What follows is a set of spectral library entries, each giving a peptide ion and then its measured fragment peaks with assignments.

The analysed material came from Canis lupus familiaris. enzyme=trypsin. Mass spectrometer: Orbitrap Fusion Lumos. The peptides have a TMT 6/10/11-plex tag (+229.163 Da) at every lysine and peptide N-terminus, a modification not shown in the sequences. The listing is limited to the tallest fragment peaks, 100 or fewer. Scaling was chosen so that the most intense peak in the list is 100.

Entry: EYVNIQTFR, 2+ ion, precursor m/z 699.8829
106.839 : 4
109.479 : 4
109.650 : 4
110.071 : 4
113.070 : 4
115.086 : 6
116.070 : 4
120.082 : 14 immonium F
120.110 : 4
122.773 : 4
136.075 : 13 immonium Y
149.076 : 4
154.382 : 5
158.092 : 11 y1-NH3
173.149 : 8
175.118 : 39 y1
185.091 : 6
186.153 : 6
212.103 : 6
221.128 : 6 int(TF-CO)
230.169 : 100 cleaved tag
248.180 : 10
249.124 : 6 int(TF)
290.237 : 6
301.205 : 9
305.160 : 13 y2-NH3
322.187 : 10 y2
331.216 : 21 a1
359.212 : 29 b1
376.275 : 19
423.235 : 11 y3
429.230 : 6
440.222 : 6
464.362 : 6
473.330 : 11
478.819 : 6
507.304 : 7
513.297 : 7
522.275 : 28 b2
551.290 : 7 y4
593.349 : 13 a3
617.381 : 8
621.343 : 33 b3
664.374 : 8 y5
677.868 : 8
707.392 : 8 a4
735.385 : 92 b4
754.390 : 6
761.388 : 8 y6-NH3
778.419 : 15 y6
793.477 : 7
811.472 : 6
848.466 : 21 b5
877.487 : 17 y7
890.268 : 7
908.418 : 7
912.414 : 6
976.527 : 16 b6
1040.545 : 35 y8
1065.504 : 7
1169.591 : 19
1226.601 : 8
1240.632 : 19
1243.639 : 50
1380.750 : 9
Confidence in the match: 99%